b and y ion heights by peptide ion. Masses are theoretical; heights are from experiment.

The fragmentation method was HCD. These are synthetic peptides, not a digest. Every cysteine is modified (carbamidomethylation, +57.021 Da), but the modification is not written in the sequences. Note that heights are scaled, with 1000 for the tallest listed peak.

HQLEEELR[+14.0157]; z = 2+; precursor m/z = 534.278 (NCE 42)
189.135  1000 (y1)
266.125  490 (b2)
302.219  790 (y2)
345.177  40 (y5(2+))
379.209  50 (b3)
431.261  200 (y3)
508.251  20 (b4)
560.304  250 (y4)
637.294  30 (b5)
689.346  300 (y5)
766.337  30 (b6)
802.430  650 (y6)
930.489  350 (y7)

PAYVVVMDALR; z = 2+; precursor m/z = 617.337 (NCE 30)
169.097  610 (b2)
175.119  90 (y1)
288.203  20 (y2)
332.160  670 (b3)
359.240  120 (y3)
431.229  390 (b4)
474.267  100 (y4)
530.297  160 (b5)
605.308  270 (y5)
629.366  50 (b6)
704.376  600 (y6)
803.444  1000 (y7)
902.513  480 (y8)
1065.576  550 (y9)
1136.613  220 (y10)

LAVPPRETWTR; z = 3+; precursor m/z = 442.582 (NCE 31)
175.119  120 (y1)
185.128  220 (b2)
424.722  30 (y6(2+))
473.249  200 (y7(2+))
521.775  1000 (y8(2+))
563.294  30 (y4)
571.309  510 (y9(2+))
606.828  470 (y10(2+))
692.336  30 (y5)